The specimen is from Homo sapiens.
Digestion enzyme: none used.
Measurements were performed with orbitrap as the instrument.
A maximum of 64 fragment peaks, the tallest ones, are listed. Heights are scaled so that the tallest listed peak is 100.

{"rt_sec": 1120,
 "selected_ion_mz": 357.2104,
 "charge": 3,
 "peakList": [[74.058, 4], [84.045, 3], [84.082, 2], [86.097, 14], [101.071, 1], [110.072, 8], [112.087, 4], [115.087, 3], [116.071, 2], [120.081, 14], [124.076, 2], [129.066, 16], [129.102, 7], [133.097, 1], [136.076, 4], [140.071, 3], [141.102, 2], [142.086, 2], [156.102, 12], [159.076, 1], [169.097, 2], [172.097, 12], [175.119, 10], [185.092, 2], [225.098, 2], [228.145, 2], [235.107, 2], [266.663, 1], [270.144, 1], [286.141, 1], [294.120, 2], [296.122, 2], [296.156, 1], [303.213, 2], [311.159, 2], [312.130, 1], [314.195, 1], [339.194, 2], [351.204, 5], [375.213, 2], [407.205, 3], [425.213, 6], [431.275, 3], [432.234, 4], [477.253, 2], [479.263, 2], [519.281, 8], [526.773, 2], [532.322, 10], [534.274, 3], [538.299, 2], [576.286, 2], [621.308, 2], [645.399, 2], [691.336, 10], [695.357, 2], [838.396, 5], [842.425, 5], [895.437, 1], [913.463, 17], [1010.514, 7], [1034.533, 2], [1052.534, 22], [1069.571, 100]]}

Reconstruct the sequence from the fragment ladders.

The precursor at m/z 357.2104, charge 3+, has a neutral mass of 1068.609 Da.

The y ions, taken from the C-terminus, build up from water plus a proton (19.018):
y1 175.119: +156.101 = R
y2 303.213: +128.094 = K
y3 431.275: +128.062 = Q
y4 532.322: +101.047 = T
y5 645.399: +113.077 = L/I
Last y ion to MH+: 424.22 = a stretch that the mass alone does not identify

b series (read from the N-terminus; start 1.007, a proton):
b2 225.098: +224.091 = a gap that could be H + S
b3 312.130: +87.032 = S
b4 425.213: +113.083 = L/I
b5 538.299: +113.086 = L/I

Putting the steps together: [gap 224.091]SLLTQKR. This is not a full sequence. Leu and Ile weigh the same, so both are written L.

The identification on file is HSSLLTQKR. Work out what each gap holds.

- HS: calculated 224.091, observed 224.091
The whole peptide comes to 1068.604 Da, against 1068.609 measured.

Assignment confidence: near certain, 99%
Assigned peaks:
  175.119 y1+
  303.213 y2+
  431.275 y3+
  532.322 y4+
  266.663 y4++
  645.399 y5+
  225.098 b2+
  312.130 b3+
  425.213 b4+
  538.299 b5+
  314.195 y5-H2O++
  294.120 b3-H2O+
  407.205 b4-H2O+
  351.204 p-H2O+++
  84.045 Imm-Q-NH3
  84.082 Imm-K-NH3
  86.097 Imm-L/I
  101.071 Imm-Q
  110.072 Imm-H
  112.087 Imm-R-NH3